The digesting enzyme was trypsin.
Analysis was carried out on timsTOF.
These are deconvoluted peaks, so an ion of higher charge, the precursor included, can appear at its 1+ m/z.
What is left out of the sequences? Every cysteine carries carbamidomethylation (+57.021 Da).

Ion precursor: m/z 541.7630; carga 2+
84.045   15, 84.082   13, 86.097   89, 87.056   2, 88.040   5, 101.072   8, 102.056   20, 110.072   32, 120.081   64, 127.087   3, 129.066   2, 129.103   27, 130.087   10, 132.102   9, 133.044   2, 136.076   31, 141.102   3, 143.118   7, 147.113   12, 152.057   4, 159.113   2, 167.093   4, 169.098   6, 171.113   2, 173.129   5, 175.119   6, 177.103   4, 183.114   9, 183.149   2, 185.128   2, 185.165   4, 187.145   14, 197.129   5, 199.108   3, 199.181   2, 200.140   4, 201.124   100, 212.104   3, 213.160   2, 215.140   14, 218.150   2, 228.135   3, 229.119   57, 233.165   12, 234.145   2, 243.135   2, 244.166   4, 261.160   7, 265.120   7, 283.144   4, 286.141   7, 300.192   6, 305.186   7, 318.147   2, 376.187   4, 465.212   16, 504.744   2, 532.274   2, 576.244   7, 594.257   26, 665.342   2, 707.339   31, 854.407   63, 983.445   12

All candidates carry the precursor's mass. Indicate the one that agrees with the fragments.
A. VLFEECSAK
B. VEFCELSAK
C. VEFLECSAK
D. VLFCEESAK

C, VEFLECSAK.

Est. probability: 0.99
Fragment annotation:
201.124,a2
86.097,immonium L/I
120.081,immonium F
854.407,y7
229.119,b2
707.339,y6
129.103,y1-H2O
594.257,y5
102.056,immonium E
465.212,y4
84.045,immonium E-H2O
215.140,int LE-CO
84.082,immonium K-NH3
983.445,y8
147.113,y1
233.165,int FL-CO
130.087,y1-NH3
305.186,y3
261.160,int FL
576.244,y5-H2O
376.187,b3
200.140,y2-H2O
243.135,int LE
218.150,y2
133.044,immonium C(cam)